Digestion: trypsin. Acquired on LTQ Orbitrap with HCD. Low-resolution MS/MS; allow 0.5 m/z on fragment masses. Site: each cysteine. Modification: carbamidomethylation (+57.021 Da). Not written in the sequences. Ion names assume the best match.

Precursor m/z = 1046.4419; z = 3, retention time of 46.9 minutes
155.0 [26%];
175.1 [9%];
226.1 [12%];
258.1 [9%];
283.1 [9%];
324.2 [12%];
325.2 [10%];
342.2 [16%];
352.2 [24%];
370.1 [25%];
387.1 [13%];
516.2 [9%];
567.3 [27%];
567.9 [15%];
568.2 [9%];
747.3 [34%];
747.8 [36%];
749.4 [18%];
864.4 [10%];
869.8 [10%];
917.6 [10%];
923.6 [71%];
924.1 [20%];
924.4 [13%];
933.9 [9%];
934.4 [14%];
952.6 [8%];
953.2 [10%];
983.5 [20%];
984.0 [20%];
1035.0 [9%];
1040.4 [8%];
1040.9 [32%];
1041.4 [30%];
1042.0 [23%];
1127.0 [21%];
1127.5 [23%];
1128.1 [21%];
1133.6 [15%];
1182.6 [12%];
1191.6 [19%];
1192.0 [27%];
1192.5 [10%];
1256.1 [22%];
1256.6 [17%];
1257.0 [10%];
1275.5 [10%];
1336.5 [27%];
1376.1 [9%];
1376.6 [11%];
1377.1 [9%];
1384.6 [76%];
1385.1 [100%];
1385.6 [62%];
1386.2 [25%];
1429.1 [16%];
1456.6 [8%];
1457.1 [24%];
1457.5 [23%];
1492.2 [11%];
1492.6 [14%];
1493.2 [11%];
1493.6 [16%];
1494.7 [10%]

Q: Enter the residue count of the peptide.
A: 30 residues long.

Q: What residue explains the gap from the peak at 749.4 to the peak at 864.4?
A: Subtraction gives 115.0, which matches the residue mass of aspartate (D) (115.0).

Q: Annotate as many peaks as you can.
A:
| m/z | ion |
|---|---|
| 155.0 | b2 |
| 175.1 | y1 |
| 226.1 | b3 |
| 258.1 | y2-H2O |
| 283.1 | b4 |
| 342.2 | a5 |
| 352.2 | b5-H2O |
| 370.1 | b5 |
| 567.3 | y10(2+) |
| 747.8 | y14(2+) |
| 749.4 | y7 |
| 864.4 | y8 |
| 869.8 | y16(2+) |
| 923.6 | y25(3+) |
| 934.4 | y17(2+) |
| 952.6 | y26(3+) |
| 983.5 | y18(2+) |
| 1041.4 | y19(2+) |
| 1127.0 | y21(2+) |
| 1133.6 | y10 |
| 1191.6 | y22(2+) |
| 1256.1 | y23(2+) |
| 1336.5 | y24(2+) |
| 1384.6 | y25(2+) |
| 1457.1 | y27(2+) |
| 1492.2 | y28(2+) |
| 1493.6 | y14 |
| 1494.7 | y14+i |

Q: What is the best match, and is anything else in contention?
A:
1. GPAGSPCEEGDDVEEDGTSDLRDEASSVTR (0.99)

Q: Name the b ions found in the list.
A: b2, b3, b4 and b5.

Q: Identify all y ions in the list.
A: y1, y7, y8, y10, y14, y16, y17, y18, y19, y21, y22, y23, y24, y25, y26, y27 and y28.